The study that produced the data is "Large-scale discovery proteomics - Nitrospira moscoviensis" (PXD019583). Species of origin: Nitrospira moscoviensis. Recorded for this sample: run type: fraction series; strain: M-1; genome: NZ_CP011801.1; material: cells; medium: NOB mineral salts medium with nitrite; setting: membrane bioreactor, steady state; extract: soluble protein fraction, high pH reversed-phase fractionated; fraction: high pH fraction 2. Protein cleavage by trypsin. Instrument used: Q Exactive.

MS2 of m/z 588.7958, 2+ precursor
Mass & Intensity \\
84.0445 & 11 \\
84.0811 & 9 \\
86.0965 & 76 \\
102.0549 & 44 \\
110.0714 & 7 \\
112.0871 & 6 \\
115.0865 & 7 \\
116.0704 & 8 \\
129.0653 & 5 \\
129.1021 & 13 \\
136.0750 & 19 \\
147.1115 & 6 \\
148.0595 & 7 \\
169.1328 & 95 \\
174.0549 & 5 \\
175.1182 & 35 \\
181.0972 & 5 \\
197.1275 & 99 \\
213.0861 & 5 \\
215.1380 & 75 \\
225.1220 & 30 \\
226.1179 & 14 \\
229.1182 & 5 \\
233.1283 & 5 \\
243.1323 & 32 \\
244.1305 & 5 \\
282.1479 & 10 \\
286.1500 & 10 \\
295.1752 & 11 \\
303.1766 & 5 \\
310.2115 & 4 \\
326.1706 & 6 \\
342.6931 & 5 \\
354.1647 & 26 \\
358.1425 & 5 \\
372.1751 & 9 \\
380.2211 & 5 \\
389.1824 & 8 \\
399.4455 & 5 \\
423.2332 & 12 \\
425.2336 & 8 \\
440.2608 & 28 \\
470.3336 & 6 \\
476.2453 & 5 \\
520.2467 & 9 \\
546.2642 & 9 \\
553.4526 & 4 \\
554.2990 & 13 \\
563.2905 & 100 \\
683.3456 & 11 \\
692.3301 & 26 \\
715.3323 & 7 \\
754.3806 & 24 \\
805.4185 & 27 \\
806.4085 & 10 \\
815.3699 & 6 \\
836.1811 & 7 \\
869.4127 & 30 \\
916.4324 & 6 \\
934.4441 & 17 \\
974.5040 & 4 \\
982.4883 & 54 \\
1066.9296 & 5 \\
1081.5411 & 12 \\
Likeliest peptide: ELELEPYQR (confidence 99%)
Modified residues: none; Chemical formula: C52H81N13O18; Calculated mass: 1175.5823 Da; Precursor error: -4.4 ppm; Matched intensity: 47%; Cleavages seen: 6 of 8; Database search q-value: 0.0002; Protein: PilZ domain-containing protein (NITMOv2_3245, A0A0K2GFA4); Location: 103-111; Precursor neutral mass: 1175.577 Da
Assigned peaks:
| m/z | ion |
|---|---|
| 84.04 | imm. E-H2O |
| 86.10 | imm. L/I |
| 102.05 | a1 |
| 112.09 | imm. R-NH3 |
| 136.08 | imm. Y |
| 175.12 | y1 |
| 215.14 | a2 |
| 225.12 | b2-H2O |
| 243.13 | b2 |
| 282.15 | y4++ |
| 286.15 | y2-NH3 |
| 303.18 | y2 |
| 354.16 | b3-H2O |
| 372.18 | b3 |
| 389.18 | int PYQ |
| 546.26 | y4-NH3 |
| 563.29 | y4 |
| 692.33 | y5 |
| 805.42 | y6 |